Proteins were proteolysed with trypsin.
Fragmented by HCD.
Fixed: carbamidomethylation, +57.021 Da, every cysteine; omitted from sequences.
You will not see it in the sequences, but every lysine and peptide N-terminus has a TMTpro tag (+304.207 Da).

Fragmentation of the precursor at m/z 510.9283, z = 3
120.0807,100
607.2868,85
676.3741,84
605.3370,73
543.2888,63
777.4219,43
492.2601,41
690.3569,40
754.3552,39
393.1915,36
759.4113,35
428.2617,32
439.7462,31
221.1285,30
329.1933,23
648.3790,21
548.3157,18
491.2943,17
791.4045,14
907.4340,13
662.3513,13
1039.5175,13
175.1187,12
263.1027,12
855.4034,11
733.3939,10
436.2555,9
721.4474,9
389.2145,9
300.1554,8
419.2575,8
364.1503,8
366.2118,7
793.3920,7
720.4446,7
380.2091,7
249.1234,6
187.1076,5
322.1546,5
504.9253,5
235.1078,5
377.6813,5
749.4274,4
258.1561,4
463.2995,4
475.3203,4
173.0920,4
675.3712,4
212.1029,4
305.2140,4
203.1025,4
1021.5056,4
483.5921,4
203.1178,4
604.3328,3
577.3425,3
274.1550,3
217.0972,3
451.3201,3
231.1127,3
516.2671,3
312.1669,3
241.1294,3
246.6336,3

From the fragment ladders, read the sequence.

Precursor: m/z 510.9283; charge: 3+; neutral mass: 1529.763 Da.

y series, C-terminal residue first, counted from water plus a proton (19.018):
y1 175.1187: +156.1009 = R
y2 322.1546: +147.0359 = M(+15.99)
y3 393.1915: +71.0369 = A
y4 492.2601: +99.0686 = V
y5 607.2868: +115.0267 = D
y6 754.3552: +147.0684 = F
y7 855.4034: +101.0482 = T
Beyond the last y ion, up to the whole peptide (MH+): 675.37 = a gap that this step does not resolve

In the b series, reading runs from the N-terminus and begins at a proton (1.007):
b1 491.2943: +490.2870 = W with the terminal +304.21
b2 548.3157: +57.0214 = G
b3 605.3370: +57.0213 = G
b4 676.3741: +71.0371 = A
b5 777.4219: +101.0478 = T
b7 1039.5175: +262.0956 = maybe D + F, or M + M; order not shown

The peptide in the match is WGGATFDVAM[Oxidation]R, at 1529.762 Da by calculation.

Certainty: 99%
Fragment ions: 120.0807 immonium F, 607.2868 y5, 676.3741 b4, 605.3370 b3, 543.2888 y5-CH4SO, 777.4219 b5, 492.2601 y4, 690.3569 y6-CH4SO, 754.3552 y6, 393.1915 y3, 759.4113 b5-H2O, 428.2617 y4-CH4SO, 221.1285 int. TF-CO, 329.1933 y3-CH4SO, 648.3790 a4, 548.3157 b2, 491.2943 b1, 791.4045 y7-CH4SO, 1039.5175 b7, 175.1187 y1, 263.1027 int. FD, 855.4034 y7, 364.1503 int. TFD, 249.1234 int. TF, 322.1546 y2, 504.9253 parent-H2O³⁺, 235.1078 int. FD-CO, 377.6813 y6²⁺, 749.4274 a5, 258.1561 y2-CH4SO, 463.2995 a1, 173.0920 int. AT, 305.2140 intact tag, 1021.5056 b7-H2O, 577.3425 a3, 231.1127 int. TF-H2O, 246.6336 y4²⁺